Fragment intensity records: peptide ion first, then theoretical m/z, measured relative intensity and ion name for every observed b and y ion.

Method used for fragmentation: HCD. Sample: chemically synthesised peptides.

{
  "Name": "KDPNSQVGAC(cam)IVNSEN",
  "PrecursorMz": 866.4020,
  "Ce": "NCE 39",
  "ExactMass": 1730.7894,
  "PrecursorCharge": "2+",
  "peaks": [[133.0608, 1000, "y1"], [244.1292, 466, "b2"], [262.1034, 232, "y2"], [341.1819, 34, "b3"], [349.1354, 218, "y3"], [413.7063, 120, "b8^2+"], [449.2249, 82, "b9^2+"], [455.2249, 192, "b4"], [463.1783, 105, "y4"], [529.2402, 84, "b10^2+"], [562.2467, 35, "y5"], [670.3155, 426, "b6"], [769.3839, 481, "b7"], [826.4053, 219, "b8"], [897.4424, 485, "b9"], [1057.4731, 521, "b10"], [1170.5571, 231, "b11"], [1269.6256, 36, "b12"]]
}

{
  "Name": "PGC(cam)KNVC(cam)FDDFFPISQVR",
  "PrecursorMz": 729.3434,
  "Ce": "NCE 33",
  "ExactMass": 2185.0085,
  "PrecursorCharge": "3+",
  "peaks": [[155.0815, 16, "b2"], [175.1190, 41, "y1"], [274.1874, 13, "y2"], [315.1122, 32, "b3"], [328.6629, 5, "b6^2+"], [350.2110, 201, "y6^2+"], [402.2459, 17, "y3"], [408.6782, 16, "b7^2+"], [423.7452, 34, "y7^2+"], [443.2071, 30, "b4"], [482.2124, 17, "b8^2+"], [489.2780, 182, "y4"], [539.7259, 63, "b9^2+"], [557.2501, 35, "b5"], [597.2393, 194, "b10^2+"], [602.3621, 116, "y5"], [656.3185, 67, "b6"], [670.7736, 26, "b11^2+"], [699.4148, 1000, "y6"], [744.3077, 7, "b12^2+"], [816.3491, 26, "b7"], [846.4832, 153, "y7"], [993.5516, 47, "y8"], [1044.9851, 5, "y17^2+"], [1078.4445, 14, "b9"], [1108.5786, 34, "y9"], [1193.4714, 36, "b10"], [1223.6055, 28, "y10"], [1340.5398, 37, "b11"], [1370.6740, 13, "y11"], [1487.6083, 20, "b12"]]
}

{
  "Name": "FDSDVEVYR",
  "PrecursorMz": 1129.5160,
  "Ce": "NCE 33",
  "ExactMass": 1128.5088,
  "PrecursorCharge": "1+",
  "peaks": [[175.1190, 384, "y1"], [263.1026, 95, "b2"], [338.1823, 120, "y2"], [350.1347, 44, "b3"], [437.2507, 310, "y3"], [465.1616, 260, "b4"], [564.2300, 133, "b5"], [566.2933, 71, "y4"], [665.3617, 987, "y5"], [693.2726, 188, "b6"], [780.3887, 64, "y6"], [792.3410, 50, "b7"], [867.4207, 1000, "y7"], [982.4476, 22, "y8"]]
}

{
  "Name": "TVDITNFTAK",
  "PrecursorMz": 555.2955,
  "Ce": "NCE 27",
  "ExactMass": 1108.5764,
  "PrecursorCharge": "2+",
  "peaks": [[147.1128, 10, "y1"], [201.1234, 457, "b2"], [218.1499, 13, "y2"], [316.1503, 199, "b3"], [319.1976, 31, "y3"], [397.7240, 5, "y7^2+"], [429.2344, 17, "b4"], [455.2375, 3, "y8^2+"], [466.2660, 23, "y4"], [504.7717, 14, "y9^2+"], [530.2820, 6, "b5"], [580.3090, 48, "y5"], [644.3250, 1, "b6"], [681.3566, 225, "y6"], [791.3934, 2, "b7"], [794.4407, 115, "y7"], [892.4411, 21, "b8"], [909.4677, 1000, "y8"], [1008.5360, 15, "y9"]]
}

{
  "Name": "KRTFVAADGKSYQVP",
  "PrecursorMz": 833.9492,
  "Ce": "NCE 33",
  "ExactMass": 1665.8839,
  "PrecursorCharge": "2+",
  "peaks": [[116.0706, 51, "y1"], [215.1390, 83, "y2"], [285.2033, 35, "b2"], [533.3195, 36, "b4"], [537.8063, 94, "b10^2+"], [581.3224, 97, "b11^2+"], [632.3879, 141, "b5"], [662.8541, 119, "b12^2+"], [703.4250, 116, "b6"], [726.8834, 472, "b13^2+"], [774.4621, 102, "b7"], [776.4175, 1000, "b14^2+"], [889.4890, 371, "b8"], [946.5105, 99, "b9"], [1074.6055, 151, "b10"], [1161.6375, 24, "b11"], [1324.7008, 38, "b12"]]
}

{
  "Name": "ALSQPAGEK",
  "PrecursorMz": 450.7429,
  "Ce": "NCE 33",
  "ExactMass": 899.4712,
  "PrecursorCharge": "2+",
  "peaks": [[147.1128, 342, "y1"], [185.1284, 246, "b2"], [272.1605, 17, "b3"], [276.1554, 47, "y2"], [333.1768, 172, "y3"], [404.2140, 63, "y4"], [501.2667, 1000, "y5"], [629.3253, 33, "y6"], [716.3574, 642, "y7"], [829.4414, 29, "y8"]]
}